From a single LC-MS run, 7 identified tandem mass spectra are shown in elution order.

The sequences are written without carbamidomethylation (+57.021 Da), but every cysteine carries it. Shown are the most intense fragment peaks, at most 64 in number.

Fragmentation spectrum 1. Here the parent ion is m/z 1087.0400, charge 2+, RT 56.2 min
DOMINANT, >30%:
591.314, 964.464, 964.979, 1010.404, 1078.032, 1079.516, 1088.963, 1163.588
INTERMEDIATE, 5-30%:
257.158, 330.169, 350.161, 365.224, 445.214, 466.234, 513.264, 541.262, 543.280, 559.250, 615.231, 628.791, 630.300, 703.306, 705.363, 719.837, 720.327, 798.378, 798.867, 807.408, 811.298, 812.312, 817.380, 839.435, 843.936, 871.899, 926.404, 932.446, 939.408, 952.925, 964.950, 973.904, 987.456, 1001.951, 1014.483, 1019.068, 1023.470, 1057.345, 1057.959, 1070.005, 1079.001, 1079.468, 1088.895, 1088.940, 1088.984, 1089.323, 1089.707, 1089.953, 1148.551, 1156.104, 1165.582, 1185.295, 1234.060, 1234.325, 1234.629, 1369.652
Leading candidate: KPEEGPSIDESSIVNPEAFK 90%
Elemental formula: C95H149N23O35
Share of listed intensity explained: 15%
Stretches of unproven order: K1-G5, P6-S12, P16-E17, A18-K20
Annotated peaks: y3 365.224, b4-H2O 466.234, b5 541.262, y5 591.314, b12++ 628.791, y6 705.363, y19-NH3++ 1014.483, p-H2O++ 1078.032, b13 1369.652

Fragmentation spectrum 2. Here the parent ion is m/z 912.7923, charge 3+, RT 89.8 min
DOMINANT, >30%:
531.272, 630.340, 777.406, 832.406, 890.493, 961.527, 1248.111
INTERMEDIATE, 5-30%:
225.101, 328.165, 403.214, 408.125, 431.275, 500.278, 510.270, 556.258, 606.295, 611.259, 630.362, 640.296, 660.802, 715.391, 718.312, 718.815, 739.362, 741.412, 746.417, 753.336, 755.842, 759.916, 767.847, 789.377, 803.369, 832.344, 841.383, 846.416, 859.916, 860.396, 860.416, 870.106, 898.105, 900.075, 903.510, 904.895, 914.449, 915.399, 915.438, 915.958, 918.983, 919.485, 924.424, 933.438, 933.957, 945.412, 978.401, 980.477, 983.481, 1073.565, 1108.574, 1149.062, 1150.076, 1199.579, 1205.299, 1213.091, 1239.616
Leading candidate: GAIPTDSEETAFKDVDVALFVGAMPR 90%
Elemental formula: C121H190N30O40S
Share of listed intensity explained: 52%
Stretches of unproven order: G1-A2, D6-E9, T10-V17, G22-A23, M24-R26
Annotated peaks: y3 403.214, y5 531.272, y6 630.340, b8-H2O 753.336, y7 777.406, y23+++ 832.406, y24+++ 870.106, y8 890.493, b18-NH3++ 915.438, y17++ 918.983, y17++ 13C 919.485, y9 961.527, b19++ 980.477, y21++ 1149.062, y22++ 1199.579, y23-NH3++ 1239.616, y23++ 1248.111

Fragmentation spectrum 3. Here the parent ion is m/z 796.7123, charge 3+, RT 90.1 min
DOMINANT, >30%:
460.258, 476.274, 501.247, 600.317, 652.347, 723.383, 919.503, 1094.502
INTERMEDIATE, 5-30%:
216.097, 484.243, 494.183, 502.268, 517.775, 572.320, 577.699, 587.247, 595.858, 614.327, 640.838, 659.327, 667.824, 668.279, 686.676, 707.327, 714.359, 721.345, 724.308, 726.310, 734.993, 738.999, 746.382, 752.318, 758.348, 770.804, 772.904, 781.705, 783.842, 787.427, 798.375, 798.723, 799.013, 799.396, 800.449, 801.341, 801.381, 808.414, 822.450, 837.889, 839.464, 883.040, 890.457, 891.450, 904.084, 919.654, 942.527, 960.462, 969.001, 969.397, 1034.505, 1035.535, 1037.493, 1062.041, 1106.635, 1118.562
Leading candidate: AGSVWVNTYDNFDPVAPFGGFK 90%
Elemental formula: C113H154N26O32
Share of listed intensity explained: 39%
Stretches of unproven order: A1-S3, T8-F12, P17-K22
Annotated peaks: b3 216.097, y9++ 460.258, b5 501.247, y10++ 517.775, a6 572.320, b6 600.317, y6 652.347, b7 714.359, y7 723.383, b8-NH3 798.375, y8 822.450, y15++ 837.889, y9 919.503, b9-H2O 960.462, y18++ 1037.493

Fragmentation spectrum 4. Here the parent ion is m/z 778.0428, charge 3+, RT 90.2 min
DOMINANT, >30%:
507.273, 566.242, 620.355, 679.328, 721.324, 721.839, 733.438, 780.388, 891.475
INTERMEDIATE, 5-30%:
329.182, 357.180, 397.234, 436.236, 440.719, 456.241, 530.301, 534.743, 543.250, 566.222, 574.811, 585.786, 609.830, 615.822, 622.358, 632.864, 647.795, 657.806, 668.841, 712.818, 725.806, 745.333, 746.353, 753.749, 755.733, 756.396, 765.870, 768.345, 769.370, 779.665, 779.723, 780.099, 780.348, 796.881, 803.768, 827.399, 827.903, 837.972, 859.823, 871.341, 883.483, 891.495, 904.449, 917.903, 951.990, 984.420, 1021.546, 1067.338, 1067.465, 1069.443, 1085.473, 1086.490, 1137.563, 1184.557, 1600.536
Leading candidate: MMIHNEDLTLNELVLMMER 90%
Elemental formula: C98H166N26O31S4
Share of listed intensity explained: 37%
Stretches of unproven order: M1-D7, L10-E12, L13-V14, M16-R19
Annotated peaks: internal-TLN 329.182, internal-NELV 456.241, y4 566.242, b11-H2O++ 647.795, y5 679.328, b12-NH3++ 712.818, b12++ 721.324, y13-NH3++ 780.388, b14++ 827.399, b14++ 13C 827.903, b7 871.341, y7 891.475, b8 984.420, b9-H2O 1067.465, b9 1085.473

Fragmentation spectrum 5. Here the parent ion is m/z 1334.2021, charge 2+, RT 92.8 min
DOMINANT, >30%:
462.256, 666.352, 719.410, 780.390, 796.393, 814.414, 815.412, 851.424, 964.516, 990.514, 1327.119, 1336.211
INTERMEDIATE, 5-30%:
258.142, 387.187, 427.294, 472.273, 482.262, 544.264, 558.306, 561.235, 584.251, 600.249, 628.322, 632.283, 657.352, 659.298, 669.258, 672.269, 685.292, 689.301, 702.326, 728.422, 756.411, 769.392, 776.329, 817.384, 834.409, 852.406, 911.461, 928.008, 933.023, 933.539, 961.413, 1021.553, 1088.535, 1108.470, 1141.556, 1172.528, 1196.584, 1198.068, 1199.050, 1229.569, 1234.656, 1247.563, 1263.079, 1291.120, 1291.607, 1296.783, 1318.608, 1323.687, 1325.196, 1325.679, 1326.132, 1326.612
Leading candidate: SIADLQWPSPTPIQAETIPYALAGK 90%
Elemental formula: C123H191N29O37
Share of listed intensity explained: 25%
Stretches of unproven order: S1-D4, L5-Q6, S9-T11, P12-E16, T17-I18, P19-K25
Annotated peaks: y3-NH3 258.142, b4 387.187, b5-H2O 482.262, b6 628.322, y7 719.410, b7-H2O 796.393, b7 814.414, b8 911.461, y9 933.539, b11 1196.584, p-H2O++ 1325.196, p-NH3++ 1325.679

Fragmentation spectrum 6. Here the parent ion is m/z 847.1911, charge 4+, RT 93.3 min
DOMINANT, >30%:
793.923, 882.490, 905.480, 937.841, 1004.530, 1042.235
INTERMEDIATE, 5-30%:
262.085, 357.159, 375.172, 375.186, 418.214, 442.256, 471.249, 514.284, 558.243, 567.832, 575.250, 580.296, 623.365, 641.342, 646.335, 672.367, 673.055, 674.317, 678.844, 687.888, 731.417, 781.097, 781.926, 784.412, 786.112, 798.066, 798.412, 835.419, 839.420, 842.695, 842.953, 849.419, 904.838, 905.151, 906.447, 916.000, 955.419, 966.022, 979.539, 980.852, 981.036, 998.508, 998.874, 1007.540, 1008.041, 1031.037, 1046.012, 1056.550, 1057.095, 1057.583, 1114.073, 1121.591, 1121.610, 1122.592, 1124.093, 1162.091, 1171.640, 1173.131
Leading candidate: CTIAEVEEIVEVGELKPDEIHIPNIFVHR 90%
Elemental formula: C151H241N39O47S
Share of listed intensity explained: 51%
Stretches of unproven order: C1-T2, E7-I9, G13-K16, P17-D18, I20-I22, P23-R29
Annotated peaks: b2 262.085, b3-H2O 357.159, b3 375.172, internal-VEEI 471.249, b5 575.250, y10++ 623.365, b6 674.317, y11++ 687.888, y20+++ 781.097, y27++++ 781.926, y13++ 793.923, b22+++ 835.419, p-H2O++++ 842.695, p-H2O++++ 13C 842.953, y7 882.490, y24+++ 937.841, y25+++ 980.852, y26+++ 1004.530, y17++ 1007.540, y17++ 13C 1008.041, y27+++ 1042.235, y18++ 1057.095, y19++ 1121.610

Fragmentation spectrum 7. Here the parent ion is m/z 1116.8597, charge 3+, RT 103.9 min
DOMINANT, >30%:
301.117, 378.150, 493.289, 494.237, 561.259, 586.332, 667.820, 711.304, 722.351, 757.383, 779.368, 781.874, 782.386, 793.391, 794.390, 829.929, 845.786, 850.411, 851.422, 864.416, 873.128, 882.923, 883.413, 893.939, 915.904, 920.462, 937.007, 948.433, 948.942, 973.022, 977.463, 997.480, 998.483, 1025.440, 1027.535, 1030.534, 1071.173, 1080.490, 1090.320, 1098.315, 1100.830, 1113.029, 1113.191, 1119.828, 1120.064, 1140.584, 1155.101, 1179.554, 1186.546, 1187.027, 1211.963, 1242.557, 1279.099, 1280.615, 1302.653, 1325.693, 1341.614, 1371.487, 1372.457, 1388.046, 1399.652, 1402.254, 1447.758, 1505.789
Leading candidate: LLHLHDAFEEEVEMAMVTEFIAGGELFDR 90%
Elemental formula: C150H226N36O47S2
Share of listed intensity explained: 18%
Stretches of unproven order: L1-E11, V12-E13, M14-A15, V17-E19, G23-R29
Annotated peaks: b11++ 667.820, b13++ 781.874, y7 793.391, y8 864.416, b15++ 882.923, y16++ 893.939, b16++ 948.433, b16++ 13C 948.942, b19++ 1113.029, b20++ 1186.546

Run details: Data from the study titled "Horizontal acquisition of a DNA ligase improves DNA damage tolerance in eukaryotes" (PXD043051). Material from Adineta vaga was analysed. Sample details: material: whole animal soluble protein extract. Proteins were digested with trypsin. What were the spectra measured on? timsTOF Pro.